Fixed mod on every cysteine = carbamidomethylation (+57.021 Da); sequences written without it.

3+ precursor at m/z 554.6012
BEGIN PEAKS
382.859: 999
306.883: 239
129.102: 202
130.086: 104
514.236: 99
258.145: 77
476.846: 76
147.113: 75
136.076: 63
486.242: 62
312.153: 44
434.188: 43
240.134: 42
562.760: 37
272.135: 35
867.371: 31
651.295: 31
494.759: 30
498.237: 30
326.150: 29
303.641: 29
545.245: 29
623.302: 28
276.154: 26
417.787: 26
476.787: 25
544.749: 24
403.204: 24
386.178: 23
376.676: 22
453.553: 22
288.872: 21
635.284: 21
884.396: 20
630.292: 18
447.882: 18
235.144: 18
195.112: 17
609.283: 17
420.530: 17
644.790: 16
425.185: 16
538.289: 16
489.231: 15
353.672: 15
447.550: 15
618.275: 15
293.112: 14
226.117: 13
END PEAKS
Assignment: RDNQHTDKEYVEK
Estimated confidence: near certain, 99%
Modified residues: none | Formula: C69H108N22O26 | Calculated mass: 1660.7805 Da | Precursor error: +0.8 ppm | Neutral mass: 1660.782 Da
Matched peaks: y1-H2O (129.102) | y1-NH3 (130.086) | b4 (514.236) | y2-H2O (258.145) | y1 (147.113) | Imm-Y (136.076) | a4 (486.242) | b7^2+ (434.188) | b9^2+ (562.760) | b2 (272.135) | b7 (867.371) | b5 (651.295) | b8^2+ (498.237) | b5^2+ (326.150) | a5 (623.302) | y2 (276.154) | b3 (386.178) | b6^2+ (376.676) | b10-H2O^2+ (635.284) | y10-NH3^2+ (630.292) | b7-H2O^2+ (425.185) | y4 (538.289) | b8-H2O^2+ (489.231)

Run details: The origin of the sample is Treponema denticola ATCC 35405. The proteins underwent trypsin digestion. Note that the data were acquired on Q Exactive with HCD fragmentation.